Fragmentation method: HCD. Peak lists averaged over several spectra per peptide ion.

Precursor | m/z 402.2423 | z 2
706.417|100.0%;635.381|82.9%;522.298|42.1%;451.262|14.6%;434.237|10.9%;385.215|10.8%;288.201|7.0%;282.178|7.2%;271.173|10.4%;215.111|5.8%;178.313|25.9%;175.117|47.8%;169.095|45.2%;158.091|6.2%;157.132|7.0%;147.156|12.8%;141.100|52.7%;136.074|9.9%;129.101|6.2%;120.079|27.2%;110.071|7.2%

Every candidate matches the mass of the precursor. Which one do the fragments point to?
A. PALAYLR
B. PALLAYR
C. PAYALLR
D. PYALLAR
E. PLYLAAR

(A)

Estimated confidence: 99%
Fragment annotation: imm(Y) 136.074, a2 141.100, y1-NH3 158.091, b2 169.095, y1 175.117, y2-NH3 271.173, b3 282.178, y2 288.201, y3-NH3 434.237, y3 451.262, y4 522.298, y5 635.381, y6 706.417